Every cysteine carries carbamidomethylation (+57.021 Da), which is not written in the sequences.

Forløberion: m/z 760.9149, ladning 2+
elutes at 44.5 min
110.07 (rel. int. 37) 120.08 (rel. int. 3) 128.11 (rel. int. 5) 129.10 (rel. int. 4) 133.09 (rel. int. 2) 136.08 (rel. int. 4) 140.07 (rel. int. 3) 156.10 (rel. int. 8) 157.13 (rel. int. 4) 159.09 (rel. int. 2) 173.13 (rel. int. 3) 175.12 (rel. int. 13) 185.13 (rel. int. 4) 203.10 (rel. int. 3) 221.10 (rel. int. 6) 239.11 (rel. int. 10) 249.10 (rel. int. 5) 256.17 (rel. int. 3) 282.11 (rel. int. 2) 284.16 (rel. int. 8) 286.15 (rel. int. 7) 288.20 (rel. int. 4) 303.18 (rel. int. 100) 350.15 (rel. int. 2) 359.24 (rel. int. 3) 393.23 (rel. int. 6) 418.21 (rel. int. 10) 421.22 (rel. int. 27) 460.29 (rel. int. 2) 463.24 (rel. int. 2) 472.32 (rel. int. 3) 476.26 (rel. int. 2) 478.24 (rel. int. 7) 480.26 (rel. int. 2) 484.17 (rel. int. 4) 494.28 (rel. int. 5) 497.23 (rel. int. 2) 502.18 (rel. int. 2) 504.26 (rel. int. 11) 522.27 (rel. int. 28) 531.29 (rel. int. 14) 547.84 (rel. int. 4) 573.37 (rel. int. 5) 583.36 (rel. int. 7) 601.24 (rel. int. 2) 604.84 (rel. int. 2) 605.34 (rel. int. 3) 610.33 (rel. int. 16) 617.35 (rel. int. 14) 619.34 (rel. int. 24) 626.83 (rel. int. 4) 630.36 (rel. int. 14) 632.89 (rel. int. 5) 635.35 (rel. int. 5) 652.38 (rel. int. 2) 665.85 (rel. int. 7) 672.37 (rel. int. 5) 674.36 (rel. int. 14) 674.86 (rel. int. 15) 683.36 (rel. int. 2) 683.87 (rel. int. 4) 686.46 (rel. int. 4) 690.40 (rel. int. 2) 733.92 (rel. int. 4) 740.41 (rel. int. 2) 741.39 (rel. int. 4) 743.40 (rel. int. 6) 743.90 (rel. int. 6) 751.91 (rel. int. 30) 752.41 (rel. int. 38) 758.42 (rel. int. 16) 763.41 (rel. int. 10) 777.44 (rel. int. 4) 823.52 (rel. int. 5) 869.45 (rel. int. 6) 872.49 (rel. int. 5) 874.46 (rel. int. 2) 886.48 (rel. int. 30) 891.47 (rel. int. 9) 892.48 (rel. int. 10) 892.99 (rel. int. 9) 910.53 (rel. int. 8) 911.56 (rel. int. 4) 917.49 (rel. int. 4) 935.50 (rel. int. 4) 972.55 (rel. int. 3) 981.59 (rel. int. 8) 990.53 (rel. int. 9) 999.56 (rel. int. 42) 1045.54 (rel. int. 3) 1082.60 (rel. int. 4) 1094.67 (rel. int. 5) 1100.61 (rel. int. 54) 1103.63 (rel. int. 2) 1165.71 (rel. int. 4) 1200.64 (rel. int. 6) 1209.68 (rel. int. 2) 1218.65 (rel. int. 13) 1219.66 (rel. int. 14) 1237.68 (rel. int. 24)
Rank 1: [+42.0106]-LQHTLQQVLDQR [confident, 99%]
Elemental formula: C65H109N21O21
Precursor error: +3.0 ppm
Matched intensity: 77%
Protein match: DNA fragmentation factor subunit alpha (DFFA, O00273)
Organism: Homo sapiens
Fragment assignments:
| m/z | ion |
|---|---|
| 110.07 | Imm-H |
| 128.11 | a1 |
| 156.10 | b1 |
| 175.12 | y1 |
| 221.10 | internal HT-H2O |
| 239.11 | internal HT |
| 256.17 | a2 |
| 284.16 | b2 |
| 286.15 | y2-NH3 |
| 303.18 | y2 |
| 393.23 | a3 |
| 418.21 | y3 |
| 421.22 | b3 |
| 480.26 | internal QHTL |
| 494.28 | a4 |
| 504.26 | b4-H2O |
| 522.27 | b4 |
| 531.29 | y4 |
| 610.33 | y10-H2O++ |
| 617.35 | b5-H2O |
| 619.34 | y10++ |
| 630.36 | y5 |
| 635.35 | b5 |
| 674.36 | y11-H2O++ |
| 674.86 | y11-NH3++ |
| 683.36 | y11++ |
| 740.41 | y6-H2O |
| 741.39 | y6-NH3 |
| 751.91 | precursor-H2O++ |
| 752.41 | precursor-NH3++ |
| 758.42 | y6 |
| 763.41 | b6 |
| 869.45 | y7-NH3 |
| 886.48 | y7 |
| 891.47 | b7 |
| 892.48 | b7 isotope |
| 990.53 | b8 |
| 999.56 | y8 |
| 1082.60 | y9-H2O |
| 1100.61 | y9 |
| 1103.63 | b9 |
| 1200.64 | b10-H2O |
| 1218.65 | b10 |
| 1219.66 | y10-H2O |
| 1237.68 | y10 |

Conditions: The analysed material came from Homo sapiens. Protease used: trypsin. Fragmentation used: HCD.